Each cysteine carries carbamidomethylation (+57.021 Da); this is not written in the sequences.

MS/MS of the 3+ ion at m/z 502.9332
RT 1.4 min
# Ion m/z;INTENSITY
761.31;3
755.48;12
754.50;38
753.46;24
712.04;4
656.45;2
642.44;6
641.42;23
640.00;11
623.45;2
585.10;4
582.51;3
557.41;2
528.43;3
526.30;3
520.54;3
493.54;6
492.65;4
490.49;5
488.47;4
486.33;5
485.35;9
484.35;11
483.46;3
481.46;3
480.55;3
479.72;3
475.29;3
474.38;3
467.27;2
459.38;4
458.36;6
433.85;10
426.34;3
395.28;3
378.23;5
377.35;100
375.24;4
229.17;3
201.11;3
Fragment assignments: 395.28 y3, 656.45 y6, 753.46 y7, 433.85 y8²⁺, 490.49 y9²⁺, 640.00 y12²⁺, 229.17 b2, 528.43 b5, 641.42 b6, 754.50 b7, 426.34 b8²⁺, 623.45 b6-H2O, 201.11 a2, 377.35 y7²⁺ or y3-H2O, 642.44 b6 iso1, 755.48 b7 iso1
Peptide call: DLDAILIPGGFGYR
Probability correct: 99%
Other possibilities: n/a
Mods: none
Theoretical neutral mass: 1505.7878 Da
Precursor error: -6.7 ppm
Share of listed intensity explained: 71%
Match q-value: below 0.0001

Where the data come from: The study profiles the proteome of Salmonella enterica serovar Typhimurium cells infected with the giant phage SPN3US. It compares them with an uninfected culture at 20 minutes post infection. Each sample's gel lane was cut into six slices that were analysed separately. The protease used was trypsin. The spectra were recorded on LTQ Orbitrap Velos. The fragment scans are low resolution (about ±0.5 m/z).